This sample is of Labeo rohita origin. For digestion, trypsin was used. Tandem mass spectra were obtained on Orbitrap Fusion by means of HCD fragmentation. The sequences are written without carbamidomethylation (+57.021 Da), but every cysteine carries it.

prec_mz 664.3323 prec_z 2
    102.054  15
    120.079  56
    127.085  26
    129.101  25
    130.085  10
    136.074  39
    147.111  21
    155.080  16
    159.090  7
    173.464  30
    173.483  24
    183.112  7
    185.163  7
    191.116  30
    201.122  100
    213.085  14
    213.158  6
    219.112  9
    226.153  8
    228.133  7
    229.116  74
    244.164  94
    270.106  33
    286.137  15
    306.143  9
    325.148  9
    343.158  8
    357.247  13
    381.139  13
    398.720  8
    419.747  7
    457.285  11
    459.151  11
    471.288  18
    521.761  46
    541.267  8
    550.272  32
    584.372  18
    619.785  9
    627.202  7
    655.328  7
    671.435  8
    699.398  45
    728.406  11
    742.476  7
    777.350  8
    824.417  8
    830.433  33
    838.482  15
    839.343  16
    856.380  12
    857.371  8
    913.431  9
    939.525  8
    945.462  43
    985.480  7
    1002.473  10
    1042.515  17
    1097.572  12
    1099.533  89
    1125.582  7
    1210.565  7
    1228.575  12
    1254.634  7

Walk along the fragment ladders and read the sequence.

For precursor m/z 664.3323 and charge 2+: neutral mass 1326.650 Da.

Take water plus a proton (19.018) as the start and read the y series from the C-terminus:
y1 147.111: +128.093 = K
y2 244.164: +97.053 = P
y3 357.247: +113.083 = L/I
y4 471.288: +114.041 = N
y5 584.372: +113.084 = L/I
y6 699.398: +115.026 = D
y7 830.433: +131.035 = M
y8 945.462: +115.029 = D
y9 1042.515: +97.053 = P
y10 1099.533: +57.018 = G
y11 1228.575: +129.042 = E
Gap between the last y ion and the whole peptide (MH+): 99.08 = V

b-ion ladder, read starting at the N-terminus, from a single proton (1.007):
b2 229.116: +228.109 = a gap consistent with D + L/I, or E + V, or M + P
b3 286.137: +57.021 = G
b(n) 857.371: +571.234 = an open gap

The matched sequence, VEGPDMDINLPK, has a theoretical mass of 1326.649 Da. The ladders do not distinguish L from I.

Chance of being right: 99%
Explained peaks: y1 at 147.111, y2 at 244.164, y3 at 357.247, y4 at 471.288, y5 at 584.372, y6 at 699.398, y7 at 830.433, y8 at 945.462, y9 at 1042.515, y9^2 at 521.761, y10 at 1099.533, y10^2 at 550.272, y11 at 1228.575, b2 at 229.116, b3 at 286.137, b8 at 857.371, y1-H2O at 129.101, y1-NH3 at 130.085, y2-H2O at 226.153, y10-H2O^2 at 541.267, y11-H2O at 1210.565, a2 at 201.122, parent-H2O^2 at 655.328, int. GP-CO at 127.085, int. GP at 155.080, int. PD at 213.085, int. IN at 228.133, int. GPD at 270.106, int. DIN at 343.158, int. PDMD at 459.151, imm E at 102.054
Likely also present: AFTGFIVEADTPGVQPGRK [z=3] - b2 at 219.112, y4 at 457.285, y8 at 838.482, y9 at 939.525, y12 at 1254.634